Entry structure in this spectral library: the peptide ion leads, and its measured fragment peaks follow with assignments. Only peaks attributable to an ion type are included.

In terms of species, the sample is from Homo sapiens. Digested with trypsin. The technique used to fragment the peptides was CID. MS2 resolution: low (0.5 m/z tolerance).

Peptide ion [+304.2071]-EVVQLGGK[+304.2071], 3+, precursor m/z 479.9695
(339.87 : 19) = y4²⁺
(380.79 : 32) = b4²⁺
(403.97 : 7) = y5²⁺
(437.49 : 73) = b5²⁺
(451.47 : 38) = y1
(452.50 : 5) = y1+i
(465.86 : 100) = b6²⁺
(508.51 : 59) = y2
(509.51 : 5) = y2+i
(515.42 : 33) = b2-H2O
(565.53 : 67) = y3
(566.58 : 5) = y3+i
(678.60 : 9) = y4
(760.63 : 30) = b4
(761.59 : 6) = b4+i
Certainty: firm

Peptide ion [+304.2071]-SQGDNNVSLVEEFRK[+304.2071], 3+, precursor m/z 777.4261
(451.46 : 16) = y1
(692.56 : 27) = b4
(693.71 : 9) = b4+i
(754.52 : 26) = y3
(755.48 : 15) = y3+i
(820.24 : 30) = y11²⁺
(883.70 : 9) = y4
(906.28 : 8) = y13²⁺
(920.72 : 10) = b6
(940.43 : 45) = b14²⁺
(1088.55 : 100) = b8-H2O
(1089.43 : 17) = b8-H2O+i
Certainty: firm

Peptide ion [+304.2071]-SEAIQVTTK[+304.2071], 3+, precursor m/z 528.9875
(353.28 : 3) = b4²⁺
(417.41 : 5) = b5²⁺
(440.87 : 2) = y5²⁺
(451.42 : 17) = y1
(452.42 : 2) = y1+i
(466.95 : 21) = b6²⁺
(508.47 : 6) = b7-H2O²⁺
(517.24 : 100) = b7²⁺
(552.49 : 11) = y2
(553.50 : 2) = y2+i
(559.03 : 32) = b8-H2O²⁺
(568.07 : 8) = b8²⁺
(592.44 : 2) = b3
(653.51 : 10) = y3
(654.43 : 1) = y3+i
(705.61 : 2) = b4
(752.73 : 2) = y4
Certainty: firm

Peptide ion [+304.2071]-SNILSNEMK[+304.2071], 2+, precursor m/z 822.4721
(364.41 : 9) = a1
(392.29 : 8) = b1
(451.38 : 47) = y1
(506.39 : 25) = b2
(582.42 : 42) = y2
(591.41 : 20) = a3
(619.47 : 52) = b3
(620.43 : 11) = b3+i
(711.49 : 16) = y3
(712.47 : 9) = y3+i
(732.54 : 61) = b4
(733.58 : 11) = b4+i
(813.84 : 100) = p-H2O²⁺
(912.62 : 74) = y5
(913.46 : 12) = y5+i
(1025.68 : 58) = y6
(1062.74 : 51) = b7
(1138.67 : 14) = y7
(1176.63 : 10) = b8-NH3
(1193.80 : 23) = b8
(1194.72 : 9) = b8+i
(1252.94 : 20) = y8
Certainty: firm

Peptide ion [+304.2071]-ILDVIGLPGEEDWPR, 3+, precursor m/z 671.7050
(272.31 : 7) = y2
(430.06 : 18) = b5²⁺
(458.37 : 51) = y3
(493.55 : 100) = y8²⁺
(515.17 : 40) = b7²⁺
(573.47 : 2) = y4
(578.41 : 5) = y10²⁺
(635.21 : 4) = y11²⁺
(646.60 : 5) = b3
(702.49 : 4) = y5
(745.71 : 19) = b4
(746.65 : 6) = b4+i
(831.58 : 2) = y6
(858.72 : 9) = b5
(859.76 : 4) = b5+i
(871.95 : 17) = b13²⁺
(888.59 : 6) = y7
(889.59 : 3) = y7+i
(915.81 : 44) = b6
(916.80 : 25) = b6+i
(985.68 : 80) = y8
(986.63 : 57) = y8+i
(1028.92 : 33) = b7
(1029.90 : 22) = b7+i
(1098.73 : 1) = y9
(1155.80 : 4) = y10
Certainty: firm

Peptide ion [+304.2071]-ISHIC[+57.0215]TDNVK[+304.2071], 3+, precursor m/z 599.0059
(378.44 : 17) = b4²⁺
(433.41 : 12) = y1-H2O
(451.44 : 96) = y1
(458.31 : 41) = b5²⁺
(520.93 : 8) = y6²⁺
(550.54 : 23) = y2
(557.40 : 10) = b7-H2O²⁺
(566.54 : 84) = b7²⁺
(577.62 : 29) = y7²⁺
(593.16 : 38) = p-H2O³⁺
(642.53 : 33) = b3
(664.57 : 40) = y3
(673.08 : 100) = b9²⁺
(755.62 : 22) = b4
(779.62 : 20) = y4
(880.67 : 20) = y5
(1040.78 : 25) = y6
(1041.78 : 15) = y6+i
Certainty: firm